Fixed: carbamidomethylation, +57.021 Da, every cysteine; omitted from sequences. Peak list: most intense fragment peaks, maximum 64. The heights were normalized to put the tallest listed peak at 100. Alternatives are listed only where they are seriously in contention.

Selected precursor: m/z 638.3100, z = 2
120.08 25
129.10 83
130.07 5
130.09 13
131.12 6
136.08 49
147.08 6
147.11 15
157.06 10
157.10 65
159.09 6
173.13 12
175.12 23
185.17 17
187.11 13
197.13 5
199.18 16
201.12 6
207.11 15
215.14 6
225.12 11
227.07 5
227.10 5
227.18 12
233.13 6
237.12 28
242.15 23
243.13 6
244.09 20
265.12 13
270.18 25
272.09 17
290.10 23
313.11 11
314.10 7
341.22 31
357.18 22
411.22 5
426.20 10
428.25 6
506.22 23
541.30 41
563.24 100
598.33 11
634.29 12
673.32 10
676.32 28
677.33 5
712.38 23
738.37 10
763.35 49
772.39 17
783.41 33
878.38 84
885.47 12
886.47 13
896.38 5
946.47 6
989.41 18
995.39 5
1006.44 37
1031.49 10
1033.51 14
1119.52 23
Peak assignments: y5 563.24, y8 878.38, a1 129.10, b1 157.10, y7 763.35, y9 1006.44, y6 676.32, b2 270.18, int(LQ) 242.15, y1 175.12, y4 506.22, y10 1119.52, int(LQD) 357.18, int(QD) 244.09, y9-NH3 989.41, int(SL-CO) 173.13, int(SL) 201.12
ID: [Carbamyl]-ILQDSLGGNCR
ID confidence: very high, 99%
Elemental formula: C50H86N18O19S
Monoisotopic mass: 1274.6037 Da
Error: +1.3 ppm
Intensity explained: 51%
Backbone bonds with an ion: 8 of 10
Order taken from the database: G8-C10

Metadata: The sample was taken from Homo sapiens. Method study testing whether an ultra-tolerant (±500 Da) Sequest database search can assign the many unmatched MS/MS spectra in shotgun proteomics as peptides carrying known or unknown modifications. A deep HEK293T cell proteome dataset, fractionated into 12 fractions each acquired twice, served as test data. Conditions of this sample: strain: HEK293T; material: cells; method: Q Exactive, data-dependent MS/MS. Proteolysis: trypsin. Peptide fragmentation: HCD.